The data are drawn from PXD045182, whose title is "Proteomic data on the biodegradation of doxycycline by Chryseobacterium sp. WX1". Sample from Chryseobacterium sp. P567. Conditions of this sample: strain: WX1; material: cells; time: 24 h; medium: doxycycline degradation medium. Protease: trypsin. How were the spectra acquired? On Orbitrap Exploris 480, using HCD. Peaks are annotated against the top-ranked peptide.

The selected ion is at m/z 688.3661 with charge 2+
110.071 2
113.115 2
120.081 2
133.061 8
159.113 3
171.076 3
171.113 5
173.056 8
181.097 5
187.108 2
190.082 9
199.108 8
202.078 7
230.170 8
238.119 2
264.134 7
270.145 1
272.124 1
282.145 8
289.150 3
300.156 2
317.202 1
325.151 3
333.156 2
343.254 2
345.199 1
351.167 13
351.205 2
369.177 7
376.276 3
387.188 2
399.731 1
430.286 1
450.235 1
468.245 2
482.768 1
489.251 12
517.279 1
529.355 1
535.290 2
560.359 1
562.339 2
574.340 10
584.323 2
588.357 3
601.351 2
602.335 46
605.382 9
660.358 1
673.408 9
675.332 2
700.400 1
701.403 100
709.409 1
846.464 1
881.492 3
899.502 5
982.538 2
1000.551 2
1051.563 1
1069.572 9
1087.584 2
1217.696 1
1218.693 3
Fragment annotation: y1+ = 133.061, SV-CO internal = 159.113, PT-CO internal = 171.113, y2-NH3+ = 173.056, PT-H2O internal = 181.097, SV internal = 187.108, y2+ = 190.082, PT internal = 199.108, intact tag = 230.170, y3-NH3+ = 272.124, PTT-H2O internal = 282.145, y3+ = 289.150, PTT internal = 300.156, a1+ = 317.202, b1+ = 345.199, PTTS internal = 387.188, b3+ = 489.251, a4+ = 574.340, b4-H2O+ = 584.323, b4+ = 602.335, a5+ = 673.408, y7+ = 675.332, b5+ = 701.403, b7-H2O+ = 881.492, b7+ = 899.502, b8-H2O+ = 982.538, b8+ = 1000.551, b9-H2O+ = 1069.572, b9+ = 1087.584
Putative peptide: [TMT6plex]-DGSIVPTTSVGN
How sure: 99%
Molecular formula: C55[13C]4H99N14[15N]O22
Theoretical neutral mass: 1374.7194 Da
Share of listed intensity explained: 74%
Backbone bonds with an ion: 9 of 11
Precursor neutral mass: 1374.718 Da
Peptide ends: one end was not made by the enzyme
Residues whose order the peaks leave open: G2-S3, P6-T7